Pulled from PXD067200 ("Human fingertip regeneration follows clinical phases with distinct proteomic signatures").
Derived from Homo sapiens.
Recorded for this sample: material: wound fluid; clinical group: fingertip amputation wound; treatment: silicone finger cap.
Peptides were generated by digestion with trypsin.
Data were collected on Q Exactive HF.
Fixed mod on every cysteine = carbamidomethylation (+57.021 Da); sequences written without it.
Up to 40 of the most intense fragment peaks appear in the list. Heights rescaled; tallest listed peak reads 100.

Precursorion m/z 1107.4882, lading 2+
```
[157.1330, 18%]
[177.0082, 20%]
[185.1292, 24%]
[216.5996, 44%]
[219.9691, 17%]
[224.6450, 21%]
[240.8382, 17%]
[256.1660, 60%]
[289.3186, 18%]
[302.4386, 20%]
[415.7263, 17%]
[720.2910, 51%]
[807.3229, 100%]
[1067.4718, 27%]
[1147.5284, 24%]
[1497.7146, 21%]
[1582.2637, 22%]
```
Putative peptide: AIAIASDM[+15.9949]QDDFISPCGACR
ID confidence: 90%
Formula: C90H144N26O33S3
Bonds covered: 5 of 19
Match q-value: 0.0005
From protein: Cytidine deaminase (CDA, P32320)
Protein positions: 84-103
Taxon: Homo sapiens
Measured neutral mass: 2212.962 Da
Marked peaks:
mz,ion
157.13,a2
185.13,b2
256.17,b3
720.29,y6
807.32,y7
1067.47,y9